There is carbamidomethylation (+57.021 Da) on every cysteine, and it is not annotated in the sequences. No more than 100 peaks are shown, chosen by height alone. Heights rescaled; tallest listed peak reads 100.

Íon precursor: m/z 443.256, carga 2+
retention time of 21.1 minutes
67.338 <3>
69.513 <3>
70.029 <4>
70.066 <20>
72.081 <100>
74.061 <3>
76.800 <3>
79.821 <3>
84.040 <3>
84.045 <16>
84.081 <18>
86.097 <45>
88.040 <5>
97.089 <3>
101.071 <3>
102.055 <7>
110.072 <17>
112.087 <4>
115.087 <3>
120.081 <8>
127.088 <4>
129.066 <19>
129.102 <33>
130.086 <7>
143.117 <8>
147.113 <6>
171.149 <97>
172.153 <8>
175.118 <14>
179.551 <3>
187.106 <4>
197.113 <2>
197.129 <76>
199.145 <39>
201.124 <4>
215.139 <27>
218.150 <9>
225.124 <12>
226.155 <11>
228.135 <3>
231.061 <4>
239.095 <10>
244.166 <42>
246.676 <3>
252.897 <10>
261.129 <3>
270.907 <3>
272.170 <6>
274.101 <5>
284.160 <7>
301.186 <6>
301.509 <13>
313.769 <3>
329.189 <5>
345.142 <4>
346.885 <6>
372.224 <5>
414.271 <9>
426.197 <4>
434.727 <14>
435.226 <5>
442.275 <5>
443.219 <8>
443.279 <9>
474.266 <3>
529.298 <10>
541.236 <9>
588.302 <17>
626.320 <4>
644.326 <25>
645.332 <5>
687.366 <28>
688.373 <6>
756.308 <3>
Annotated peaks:
m/z 70.066: immonium P
m/z 72.081: immonium V
m/z 84.045: immonium E-H2O
m/z 84.081: immonium K-NH3
m/z 102.055: immonium E
m/z 129.102: y1-H2O
m/z 130.086: y1-NH3
m/z 147.113: y1
m/z 171.149: a2
m/z 172.153: a2 iso1
m/z 199.145: b2
m/z 226.155: y2-H2O
m/z 244.166: y2
m/z 274.101: int SEG
m/z 345.142: int SEGA
m/z 372.224: y4
m/z 588.302: y6
m/z 687.366: y7
m/z 688.373: y7 iso1
Rank 1: VVVSEGAPK 0.98
Modifications: none
Molecular formula: C39H68N10O13
Intensity explained: 49%
Backbone bonds with an ion: 5 of 8
From protein: non-specific serine/threonine protein kinase (pknB, A0ABY6I8Q2)
Organism: Streptomyces peucetius
Precursor neutral mass: 884.497 Da
Order taken from the database: S4-E5, G6-A7

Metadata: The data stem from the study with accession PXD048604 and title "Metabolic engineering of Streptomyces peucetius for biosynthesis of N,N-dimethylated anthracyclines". Sample origin: Streptomyces peucetius subsp. caesius. The protease here was trypsin. Instrument used: Q Exactive HF. Fragmentation used: HCD.